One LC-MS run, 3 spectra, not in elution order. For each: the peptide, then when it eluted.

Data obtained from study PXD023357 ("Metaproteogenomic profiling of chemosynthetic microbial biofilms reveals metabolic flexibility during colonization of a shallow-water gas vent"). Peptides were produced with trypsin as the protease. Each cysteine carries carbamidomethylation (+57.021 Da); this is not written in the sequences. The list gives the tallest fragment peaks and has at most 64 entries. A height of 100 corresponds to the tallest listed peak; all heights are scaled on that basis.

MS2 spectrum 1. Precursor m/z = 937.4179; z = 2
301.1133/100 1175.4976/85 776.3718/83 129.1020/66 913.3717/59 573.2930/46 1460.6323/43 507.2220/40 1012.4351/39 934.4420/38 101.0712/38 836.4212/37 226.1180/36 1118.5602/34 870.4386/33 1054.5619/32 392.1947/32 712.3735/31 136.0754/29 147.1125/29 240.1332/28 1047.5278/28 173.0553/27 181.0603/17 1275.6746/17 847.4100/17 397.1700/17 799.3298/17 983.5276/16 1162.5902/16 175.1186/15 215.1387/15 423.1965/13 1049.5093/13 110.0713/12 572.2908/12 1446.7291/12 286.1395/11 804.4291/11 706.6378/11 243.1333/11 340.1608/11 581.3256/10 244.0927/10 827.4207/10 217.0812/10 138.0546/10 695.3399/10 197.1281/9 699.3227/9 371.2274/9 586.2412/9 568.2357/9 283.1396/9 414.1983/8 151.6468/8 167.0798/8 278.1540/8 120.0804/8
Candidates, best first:
1. GDQIGDIYVNYEN[Deamidated]NMK, strong, 95%
Fragment ions:
m/z 101.0712: Q immonium
m/z 129.1020: y1-H2O
m/z 136.0754: Y immonium
m/z 147.1125: y1
m/z 173.0553: b2
m/z 278.1540: y2
m/z 286.1395: internal IGD
m/z 301.1133: b3
m/z 392.1947: y3
m/z 397.1700: b4-NH3
m/z 414.1983: b4
m/z 507.2220: y4
m/z 568.2357: b6-H2O
m/z 586.2412: b6
m/z 699.3227: b7
m/z 799.3298: y6
m/z 913.3717: y7
m/z 1012.4351: y8
m/z 1175.4976: y9
m/z 1460.6323: y12
Retention time: 110.1 min

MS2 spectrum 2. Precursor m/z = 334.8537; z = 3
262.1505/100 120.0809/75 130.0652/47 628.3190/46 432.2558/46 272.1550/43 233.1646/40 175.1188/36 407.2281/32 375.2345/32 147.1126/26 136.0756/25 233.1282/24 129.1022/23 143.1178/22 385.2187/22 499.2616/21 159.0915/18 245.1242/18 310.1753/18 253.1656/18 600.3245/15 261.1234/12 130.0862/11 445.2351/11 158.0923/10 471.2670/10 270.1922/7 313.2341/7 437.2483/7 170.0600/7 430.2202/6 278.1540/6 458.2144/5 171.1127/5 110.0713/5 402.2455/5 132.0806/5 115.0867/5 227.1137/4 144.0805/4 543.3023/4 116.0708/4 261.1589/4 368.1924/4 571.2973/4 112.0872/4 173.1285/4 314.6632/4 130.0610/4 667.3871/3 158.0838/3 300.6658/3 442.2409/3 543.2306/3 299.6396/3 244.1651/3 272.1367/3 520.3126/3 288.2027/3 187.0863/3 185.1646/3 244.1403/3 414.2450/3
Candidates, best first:
1. LRN[Deamidated]WGISR, strong, 95%
Fragment ions:
m/z 112.0872: R-NH3 immonium
m/z 143.1178: internal GI-CO
m/z 158.0923: y1-NH3
m/z 159.0915: W immonium
m/z 171.1127: internal GI
m/z 175.1188: y1
m/z 244.1403: y2-H2O
m/z 245.1242: y2-NH3
m/z 253.1656: b2-NH3
m/z 262.1505: y2
m/z 270.1922: b2
m/z 272.1367: internal RN[Deamidated]
m/z 300.6658: y5-H2O²⁺
m/z 314.6632: b5²⁺
m/z 368.1924: b3-NH3
m/z 375.2345: y3
m/z 385.2187: b3
m/z 414.2450: y4-H2O
m/z 432.2558: y4
m/z 445.2351: y7²⁺
m/z 458.2144: internal RN[Deamidated]W
m/z 543.3023: a4
m/z 571.2973: b4
m/z 600.3245: y5-H2O
m/z 628.3190: b5
Retention time: 59.1 min

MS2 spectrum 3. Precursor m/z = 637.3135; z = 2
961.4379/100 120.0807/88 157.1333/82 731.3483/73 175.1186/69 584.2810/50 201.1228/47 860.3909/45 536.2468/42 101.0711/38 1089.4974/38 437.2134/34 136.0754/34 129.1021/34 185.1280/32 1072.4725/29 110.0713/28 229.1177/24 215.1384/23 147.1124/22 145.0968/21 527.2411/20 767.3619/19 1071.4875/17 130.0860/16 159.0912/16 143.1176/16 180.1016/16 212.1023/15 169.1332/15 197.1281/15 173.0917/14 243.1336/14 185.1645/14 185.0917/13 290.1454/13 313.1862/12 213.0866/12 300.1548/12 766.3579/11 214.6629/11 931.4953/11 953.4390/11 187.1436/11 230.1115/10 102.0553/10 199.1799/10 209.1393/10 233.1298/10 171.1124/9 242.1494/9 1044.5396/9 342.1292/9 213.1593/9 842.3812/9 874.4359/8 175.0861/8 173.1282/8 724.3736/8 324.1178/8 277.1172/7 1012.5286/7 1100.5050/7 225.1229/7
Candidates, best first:
1. ALQTQ[Deamidated]FFFDR, very strong, 99%
Fragment ions:
m/z 101.0711: Q immonium
m/z 120.0807: F immonium
m/z 157.1333: a2
m/z 175.1186: y1
m/z 185.1280: b2
m/z 212.1023: internal QT-H2O
m/z 230.1115: internal QT
m/z 242.1494: internal LQ
m/z 277.1172: internal Q[Deamidated]F
m/z 290.1454: y2
m/z 313.1862: b3
m/z 437.2134: y3
m/z 536.2468: y8-H2O²⁺
m/z 584.2810: y4
m/z 731.3483: y5
m/z 842.3812: y6-H2O
m/z 860.3909: y6
m/z 961.4379: y7
m/z 1071.4875: y8-H2O
m/z 1072.4725: y8-NH3
m/z 1089.4974: y8
Retention time: 131.0 min